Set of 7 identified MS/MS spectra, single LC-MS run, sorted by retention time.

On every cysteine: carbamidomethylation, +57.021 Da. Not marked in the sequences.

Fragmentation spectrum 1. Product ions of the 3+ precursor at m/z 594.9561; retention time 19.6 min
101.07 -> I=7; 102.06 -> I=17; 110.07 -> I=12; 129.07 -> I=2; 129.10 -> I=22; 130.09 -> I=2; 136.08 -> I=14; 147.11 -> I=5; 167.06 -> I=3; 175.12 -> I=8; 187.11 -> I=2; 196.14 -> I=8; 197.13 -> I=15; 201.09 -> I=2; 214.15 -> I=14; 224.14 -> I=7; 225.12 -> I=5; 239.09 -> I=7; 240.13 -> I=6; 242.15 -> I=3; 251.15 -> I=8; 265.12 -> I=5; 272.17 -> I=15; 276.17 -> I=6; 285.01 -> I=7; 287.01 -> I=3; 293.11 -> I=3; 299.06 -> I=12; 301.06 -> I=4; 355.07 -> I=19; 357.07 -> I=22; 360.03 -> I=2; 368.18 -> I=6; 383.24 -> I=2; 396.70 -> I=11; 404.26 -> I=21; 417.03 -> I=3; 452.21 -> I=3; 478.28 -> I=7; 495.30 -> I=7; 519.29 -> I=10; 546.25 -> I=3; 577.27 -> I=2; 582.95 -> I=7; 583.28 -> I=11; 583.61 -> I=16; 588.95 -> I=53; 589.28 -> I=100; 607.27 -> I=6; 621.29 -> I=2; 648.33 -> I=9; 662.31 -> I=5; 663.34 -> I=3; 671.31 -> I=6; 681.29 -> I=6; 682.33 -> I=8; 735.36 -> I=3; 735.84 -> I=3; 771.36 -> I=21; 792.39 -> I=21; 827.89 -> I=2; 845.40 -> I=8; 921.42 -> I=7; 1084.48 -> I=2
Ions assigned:
  147.11 y1 +K
  404.26 y3 +TR
  519.29 y4 +D
  648.33 y5 +E
  735.36 y6 +S
  368.18 y6 2+
  792.39 y7 +G
  396.70 y7 2+
  921.42 y8 +E
  1084.48 y9 +Y
  607.27 y10 2+ +E
  671.31 y11 2+ +K
  735.84 y12 2+ +E
  771.36 y13 2+ +A
  827.89 y14 2+ +L
  242.15 b2 +QL
  129.10 y1-H2O
  130.09 y1-NH3
  452.21 y8-H2O 2+
  662.31 y11-H2O 2+
  224.14 b2-H2O
  225.12 b2-NH3
  682.33 b6-NH3
  845.40 b7-NH3
  681.29 b12-H2O 2+
  101.07 a1
  214.15 a2
  588.95 prec-H2O 3+
  589.28 prec-NH3 3+
  201.09 internal AE
  265.12 internal EY-CO
  293.11 internal EY
  102.06 E immonium
  136.08 Y immonium
First choice: QLAEKEYEGSEDTRK (0.99)
Matched intensity: 65% | Cleavages seen: 13 of 14 | Order not shown by the fragments: T13-R14

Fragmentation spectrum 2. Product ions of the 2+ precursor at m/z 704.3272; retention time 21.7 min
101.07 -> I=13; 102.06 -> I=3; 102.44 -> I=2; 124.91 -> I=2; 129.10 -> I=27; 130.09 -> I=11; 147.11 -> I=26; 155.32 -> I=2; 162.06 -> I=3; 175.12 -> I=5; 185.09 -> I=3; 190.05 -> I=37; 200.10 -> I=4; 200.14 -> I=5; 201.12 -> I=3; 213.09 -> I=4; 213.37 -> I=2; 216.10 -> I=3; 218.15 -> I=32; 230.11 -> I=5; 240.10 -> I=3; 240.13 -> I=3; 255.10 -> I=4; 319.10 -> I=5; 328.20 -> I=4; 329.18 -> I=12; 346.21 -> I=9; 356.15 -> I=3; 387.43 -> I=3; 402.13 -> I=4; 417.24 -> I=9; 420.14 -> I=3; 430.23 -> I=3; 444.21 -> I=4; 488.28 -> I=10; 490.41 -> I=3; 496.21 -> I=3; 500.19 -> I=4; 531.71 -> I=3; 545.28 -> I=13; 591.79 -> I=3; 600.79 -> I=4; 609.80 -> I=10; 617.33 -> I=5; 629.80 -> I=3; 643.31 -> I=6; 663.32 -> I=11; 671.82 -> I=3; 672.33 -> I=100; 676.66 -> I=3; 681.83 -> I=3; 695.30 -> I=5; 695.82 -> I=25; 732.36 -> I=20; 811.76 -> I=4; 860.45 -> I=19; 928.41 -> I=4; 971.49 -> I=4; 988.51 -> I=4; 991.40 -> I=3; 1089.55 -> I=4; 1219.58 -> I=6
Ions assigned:
  147.11 y1 +K
  218.15 y2 +A
  346.21 y3 +Q
  417.24 y4 +A
  488.28 y5 +A
  617.33 y6 +E
  732.36 y7 +D
  860.45 y8 +K
  988.51 y9 +Q
  1089.55 y10 +T
  545.28 y10 2+
  609.80 y11 2+ +E
  190.05 b1 +[Acetyl]-M[Oxidation]
  319.10 b2 +E
  420.14 b3 +T
  991.40 b8
  496.21 b8 2+
  129.10 y1-H2O
  130.09 y1-NH3
  200.14 y2-H2O
  201.12 y2-NH3
  328.20 y3-H2O
  329.18 y3-NH3
  971.49 y9-NH3
  600.79 y11-H2O 2+
  255.10 b2-CH4SO
  356.15 b3-CH4SO
  402.13 b3-H2O
  162.06 a1
  672.33 prec-CH4SO 2+
  695.82 prec-NH3 2+
  200.10 internal AQ
  230.11 internal TQ
  444.21 internal KDEA
  101.07 Q immonium
  102.06 E immonium
First choice: [Acetyl]-M[Oxidation]ETQKDEAAQAK (0.99)
Matched intensity: 83% | Cleavages seen: 11 of 11 | Order not shown by the fragments: none

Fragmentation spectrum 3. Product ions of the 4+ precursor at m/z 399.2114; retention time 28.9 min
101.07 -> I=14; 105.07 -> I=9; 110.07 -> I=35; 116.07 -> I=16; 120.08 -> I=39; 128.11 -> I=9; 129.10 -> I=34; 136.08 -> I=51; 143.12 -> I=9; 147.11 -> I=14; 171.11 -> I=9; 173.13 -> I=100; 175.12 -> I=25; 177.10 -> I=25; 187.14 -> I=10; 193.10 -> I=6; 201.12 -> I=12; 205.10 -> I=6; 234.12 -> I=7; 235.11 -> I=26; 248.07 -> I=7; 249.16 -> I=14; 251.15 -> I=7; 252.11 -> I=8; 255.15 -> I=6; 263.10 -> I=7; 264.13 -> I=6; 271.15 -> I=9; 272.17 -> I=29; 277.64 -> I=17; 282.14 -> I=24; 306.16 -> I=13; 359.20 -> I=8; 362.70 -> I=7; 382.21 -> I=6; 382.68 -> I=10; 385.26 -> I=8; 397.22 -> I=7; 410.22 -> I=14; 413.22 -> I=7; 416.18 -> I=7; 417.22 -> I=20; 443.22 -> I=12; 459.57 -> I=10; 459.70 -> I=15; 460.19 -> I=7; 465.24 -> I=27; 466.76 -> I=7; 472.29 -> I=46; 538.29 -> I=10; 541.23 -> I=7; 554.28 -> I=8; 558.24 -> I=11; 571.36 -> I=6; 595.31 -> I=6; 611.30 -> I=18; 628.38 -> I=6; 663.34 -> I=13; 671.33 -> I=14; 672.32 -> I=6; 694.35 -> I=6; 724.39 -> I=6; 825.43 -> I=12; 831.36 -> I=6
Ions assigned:
  175.12 y1 +R
  417.22 y3 +NQ
  554.28 y4 +H
  277.64 y4 2+
  611.30 y5 +G
  306.16 y5 2+
  724.39 y6 +L
  362.70 y6 2+
  825.43 y7 +T
  413.22 y7 2+
  538.29 y9 2+ +HL
  359.20 y9 3+
  595.31 y10 2+ +N
  397.22 y10 3+
  465.24 y12 3+ +GF
  201.12 b2 +TV
  173.13 a2
  101.07 Q immonium
  110.07 H immonium
  120.08 F immonium
First choice: TVGFNHLTLGHNQR (0.99)
Matched intensity: 41% | Cleavages seen: 9 of 13 | Order not shown by the fragments: T1-V2, G3-F4, H6-L7, N12-Q13

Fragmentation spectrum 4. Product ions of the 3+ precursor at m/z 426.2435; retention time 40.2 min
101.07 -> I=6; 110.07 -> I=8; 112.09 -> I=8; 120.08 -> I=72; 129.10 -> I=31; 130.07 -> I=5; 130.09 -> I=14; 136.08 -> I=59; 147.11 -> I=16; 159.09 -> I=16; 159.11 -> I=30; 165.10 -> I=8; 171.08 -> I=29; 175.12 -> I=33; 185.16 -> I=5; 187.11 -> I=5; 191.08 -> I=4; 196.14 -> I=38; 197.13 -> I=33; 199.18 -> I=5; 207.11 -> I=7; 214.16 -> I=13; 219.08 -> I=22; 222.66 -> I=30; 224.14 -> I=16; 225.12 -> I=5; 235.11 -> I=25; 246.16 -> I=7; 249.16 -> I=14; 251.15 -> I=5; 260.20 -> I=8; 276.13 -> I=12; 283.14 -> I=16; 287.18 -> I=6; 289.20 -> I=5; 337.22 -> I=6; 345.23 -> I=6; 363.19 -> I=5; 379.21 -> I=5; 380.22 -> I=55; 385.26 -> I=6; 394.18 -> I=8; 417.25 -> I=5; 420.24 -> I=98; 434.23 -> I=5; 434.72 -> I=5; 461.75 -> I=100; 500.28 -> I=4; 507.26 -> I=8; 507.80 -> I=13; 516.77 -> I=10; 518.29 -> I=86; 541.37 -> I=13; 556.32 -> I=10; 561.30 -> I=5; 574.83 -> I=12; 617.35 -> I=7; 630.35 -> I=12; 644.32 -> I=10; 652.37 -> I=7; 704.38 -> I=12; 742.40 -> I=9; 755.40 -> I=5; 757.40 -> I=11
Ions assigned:
  175.12 y1 +R
  222.66 y3 2+ +LR
  287.18 y4 2+ +E
  380.22 y5 2+ +W
  461.75 y6 2+ +Y
  574.83 y8 2+ +LL
  704.38 b5
  556.32 y4-NH3
  742.40 y5-NH3
  224.14 b2-H2O
  225.12 b2-NH3
  337.22 b3-H2O
  101.07 a1
  214.16 a2
  420.24 prec-H2O 3+
  112.09 R-NH3 immonium
  136.08 Y immonium
  159.09 W immonium
First choice: QLLYWELRR (0.99)
Matched intensity: 43% | Cleavages seen: 6 of 8 | Order not shown by the fragments: L7-R8

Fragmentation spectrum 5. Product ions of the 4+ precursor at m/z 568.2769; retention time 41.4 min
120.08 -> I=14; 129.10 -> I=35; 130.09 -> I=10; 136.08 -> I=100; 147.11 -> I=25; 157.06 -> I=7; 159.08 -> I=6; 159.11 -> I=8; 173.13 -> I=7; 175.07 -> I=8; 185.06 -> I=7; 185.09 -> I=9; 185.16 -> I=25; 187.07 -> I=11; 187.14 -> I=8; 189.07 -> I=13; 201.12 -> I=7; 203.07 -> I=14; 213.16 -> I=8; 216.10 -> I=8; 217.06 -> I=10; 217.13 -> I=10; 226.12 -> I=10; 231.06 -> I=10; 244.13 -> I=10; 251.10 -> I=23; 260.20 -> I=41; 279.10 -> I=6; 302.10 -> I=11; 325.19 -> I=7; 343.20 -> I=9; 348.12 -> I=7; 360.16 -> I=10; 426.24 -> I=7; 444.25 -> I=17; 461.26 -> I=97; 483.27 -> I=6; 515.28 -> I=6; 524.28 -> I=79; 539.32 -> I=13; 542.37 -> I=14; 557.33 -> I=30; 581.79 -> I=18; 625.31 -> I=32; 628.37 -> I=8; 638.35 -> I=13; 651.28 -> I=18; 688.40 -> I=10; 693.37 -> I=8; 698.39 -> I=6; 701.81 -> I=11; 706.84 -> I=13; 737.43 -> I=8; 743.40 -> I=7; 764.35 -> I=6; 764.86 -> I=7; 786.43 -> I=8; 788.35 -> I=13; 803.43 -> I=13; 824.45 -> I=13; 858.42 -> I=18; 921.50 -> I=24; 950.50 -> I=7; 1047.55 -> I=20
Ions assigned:
  147.11 y1 +K
  260.20 y2 +L
  688.40 y6
  803.43 y7 +D
  950.50 y8 +F
  1047.55 y9 +P
  524.28 y9 2+
  581.79 y10 2+ +D
  625.31 y11 2+ +S
  706.84 y12 2+ +Y
  764.35 y13 2+ +D
  244.13 b2 +DK
  343.20 b3 +V
  444.25 b4 +T
  557.33 b5 +I
  628.37 b6 +A
  858.42 b8 +DD
  129.10 y1-H2O
  130.09 y1-NH3
  515.28 y9-H2O 2+
  226.12 b2-H2O
  325.19 b3-H2O
  426.24 b4-H2O
  539.32 b5-H2O
  159.08 internal AD-CO
  173.13 internal VT-CO
  175.07 internal SD-CO
  185.06 internal SD-H2O
  187.07 internal AD
  201.12 internal VT
  203.07 internal SD
  231.06 internal DD
  251.10 internal YS
  279.10 internal DY
  302.10 internal ADD
  360.16 internal DPF
  120.08 F immonium
  136.08 Y immonium
  764.86 y13 2+ M+1
First choice: DKVTIADDYSDPFDAKNDLK (0.99)
Matched intensity: 65% | Cleavages seen: 15 of 19 | Order not shown by the fragments: D1-K2, A15-D18

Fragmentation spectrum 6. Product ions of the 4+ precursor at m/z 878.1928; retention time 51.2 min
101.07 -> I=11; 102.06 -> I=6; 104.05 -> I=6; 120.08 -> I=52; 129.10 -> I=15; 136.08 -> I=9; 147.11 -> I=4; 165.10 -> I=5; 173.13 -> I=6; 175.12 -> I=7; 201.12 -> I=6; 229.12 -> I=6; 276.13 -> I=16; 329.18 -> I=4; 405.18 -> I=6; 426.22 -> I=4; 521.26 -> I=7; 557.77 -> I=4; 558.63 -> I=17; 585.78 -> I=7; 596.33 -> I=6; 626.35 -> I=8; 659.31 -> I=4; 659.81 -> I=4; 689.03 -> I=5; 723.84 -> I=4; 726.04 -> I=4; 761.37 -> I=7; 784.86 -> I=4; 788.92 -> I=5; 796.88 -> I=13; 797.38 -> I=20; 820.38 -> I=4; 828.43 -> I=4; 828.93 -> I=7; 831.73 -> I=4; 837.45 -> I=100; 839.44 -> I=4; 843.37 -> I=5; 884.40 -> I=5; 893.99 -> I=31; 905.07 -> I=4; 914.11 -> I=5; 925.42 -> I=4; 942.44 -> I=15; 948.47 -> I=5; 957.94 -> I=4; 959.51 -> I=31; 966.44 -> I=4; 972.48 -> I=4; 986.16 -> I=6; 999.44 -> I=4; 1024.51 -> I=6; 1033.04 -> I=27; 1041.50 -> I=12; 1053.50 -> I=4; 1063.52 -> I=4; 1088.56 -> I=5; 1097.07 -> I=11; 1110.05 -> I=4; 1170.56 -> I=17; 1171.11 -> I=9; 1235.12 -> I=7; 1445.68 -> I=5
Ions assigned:
  175.12 y1 +R
  626.35 y11 2+
  788.92 y14 2+ +TSH
  837.45 y15 2+ +P
  558.63 y15 3+
  893.99 y16 2+ +L
  596.33 y16 3+
  959.51 y17 2+ +M
  1033.04 y18 2+ +F
  689.03 y18 3+
  1097.07 y19 2+ +Q
  1235.12 y21 2+ +EF
  843.37 b7
  942.44 b8 +V
  1041.50 b9 +V
  521.26 b9 2+
  1170.56 b10 +E
  585.78 b10 2+
  659.31 b11 2+ +F
  1445.68 b12 +Q
  796.88 b13 2+ +F
  828.43 y15-H2O 2+
  828.93 y15-NH3 2+
  1088.56 y19-NH3 2+
  201.12 internal VE-CO
  229.12 internal VE
  276.13 internal FQ
  329.18 internal TLN
  405.18 internal EFQ
  101.07 Q immonium
  102.06 E immonium
  104.05 M immonium
  120.08 F immonium
  659.81 b11 2+ M+1
  797.38 b13 2+ M+1
First choice: [Gln->pyro-Glu]-QLKDNTCVVEFQFMLPTSHPNRGNIPTLNR (0.90)
Matched intensity: 77% | Cleavages seen: 12 of 29 | Order not shown by the fragments: Q1-C7, T17-H19, P20-N29

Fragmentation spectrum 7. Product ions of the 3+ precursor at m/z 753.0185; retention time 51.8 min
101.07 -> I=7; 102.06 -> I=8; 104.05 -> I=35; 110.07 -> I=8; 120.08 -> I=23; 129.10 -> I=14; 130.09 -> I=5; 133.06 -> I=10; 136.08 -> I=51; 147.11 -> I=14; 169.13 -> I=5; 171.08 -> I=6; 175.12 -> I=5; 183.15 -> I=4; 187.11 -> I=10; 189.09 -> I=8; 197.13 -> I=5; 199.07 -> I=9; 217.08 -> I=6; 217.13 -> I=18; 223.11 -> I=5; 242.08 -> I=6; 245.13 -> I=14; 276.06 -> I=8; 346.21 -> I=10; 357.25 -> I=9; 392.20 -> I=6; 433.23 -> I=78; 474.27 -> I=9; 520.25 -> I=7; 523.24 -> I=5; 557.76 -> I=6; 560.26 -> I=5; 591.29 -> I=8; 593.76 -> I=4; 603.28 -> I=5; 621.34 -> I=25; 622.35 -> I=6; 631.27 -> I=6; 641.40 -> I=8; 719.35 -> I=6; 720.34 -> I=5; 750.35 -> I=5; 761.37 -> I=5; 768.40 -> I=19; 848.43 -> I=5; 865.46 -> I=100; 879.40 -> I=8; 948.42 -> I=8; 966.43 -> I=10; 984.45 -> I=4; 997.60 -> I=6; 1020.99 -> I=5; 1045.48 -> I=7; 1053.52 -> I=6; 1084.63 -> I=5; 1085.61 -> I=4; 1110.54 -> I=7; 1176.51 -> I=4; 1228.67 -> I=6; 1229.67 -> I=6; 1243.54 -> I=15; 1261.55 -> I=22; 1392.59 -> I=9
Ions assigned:
  147.11 y1 +K
  346.21 y3 +AQ
  474.27 y4 +Q
  621.34 y5 +F
  768.40 y6 +F
  865.46 y7 +P
  433.23 y7 2+
  1053.52 y9 +GM
  1110.54 y10 +G
  1020.99 y18 2+
  217.08 b2 +ES
  984.45 b9
  1261.55 b12 +YGG
  631.27 b12 2+
  1392.59 b13 +M
  129.10 y1-H2O
  130.09 y1-NH3
  848.43 y7-NH3
  199.07 b2-H2O
  603.28 b6-H2O
  750.35 b7-H2O
  879.40 b8-H2O
  966.43 b9-H2O
  593.76 b11-H2O 2+
  1243.54 b12-H2O
  102.06 a1
  189.09 a2
  217.13 internal PF-CO
  245.13 internal PF
  392.20 internal PFF
  520.25 internal PFFQ
  523.24 internal MPFF
  719.35 internal PFFQAQ
  101.07 Q immonium
  104.05 M immonium
  110.07 H immonium
  120.08 F immonium
  136.08 Y immonium
First choice: ESPLGHFESYGGMPFFQAQK (0.99)
Matched intensity: 78% | Cleavages seen: 11 of 19 | Order not shown by the fragments: E1-S2, P3-S9, A18-Q19

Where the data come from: The sample is from Homo sapiens. The sample: strain: HEK293T; medium: DMEM with 10% fetal calf serum and 2 mM glutamine; method: Q Exactive, HCD, label-free. Enzyme used for proteolysis: trypsin. These are HCD spectra.